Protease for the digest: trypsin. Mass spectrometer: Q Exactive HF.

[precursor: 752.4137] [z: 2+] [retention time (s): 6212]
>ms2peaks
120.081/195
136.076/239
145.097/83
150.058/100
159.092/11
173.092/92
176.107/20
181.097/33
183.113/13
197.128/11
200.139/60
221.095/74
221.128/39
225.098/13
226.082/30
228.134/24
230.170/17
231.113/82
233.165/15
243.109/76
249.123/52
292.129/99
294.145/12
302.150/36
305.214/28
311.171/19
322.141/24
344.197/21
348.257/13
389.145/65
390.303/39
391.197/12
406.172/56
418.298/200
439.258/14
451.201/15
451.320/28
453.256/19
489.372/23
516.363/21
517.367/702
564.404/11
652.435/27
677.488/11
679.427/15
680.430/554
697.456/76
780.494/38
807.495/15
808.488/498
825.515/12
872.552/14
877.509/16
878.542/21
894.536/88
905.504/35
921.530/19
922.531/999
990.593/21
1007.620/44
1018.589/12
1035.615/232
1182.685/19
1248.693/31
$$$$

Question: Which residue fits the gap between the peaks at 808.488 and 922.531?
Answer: The spacing comes out at 114.043. That corresponds to asparagine (N), residue mass 114.043.

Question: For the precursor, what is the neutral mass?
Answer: The m/z less the proton mass (1.00728), all multiplied by 2, is 1502.813 Da.

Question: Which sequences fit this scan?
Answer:
1. (tmtpro)-LVYQNIFTAM (firm, 99%)

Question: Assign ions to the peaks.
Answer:
922.531,b5
517.367,b2
680.430,b3
808.488,b4
136.076,imm Y
1035.615,b6
418.298,b1
120.081,imm F
150.058,y1
292.129,internal YQ
173.092,internal TA
894.536,a5
145.097,internal TA-CO
231.113,internal FT-H2O
243.109,internal QN
221.095,y2
200.139,internal NI-CO
406.172,internal YQN
249.123,internal FT
1007.620,a6
390.303,a1
221.128,internal FT-CO
780.494,a4
905.504,b5-NH3
305.214,whole tag
652.435,a3
322.141,y3
228.134,internal NI
489.372,a2
1182.685,b7
451.201,y4-H2O
1018.589,b6-NH3
391.197,internal VYQ

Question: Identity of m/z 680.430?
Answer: m/z 680.430: b3, the first 3 residues (LVY), charge 1+.

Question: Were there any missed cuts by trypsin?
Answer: No missed sites.

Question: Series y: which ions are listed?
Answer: y1, y2 and y3.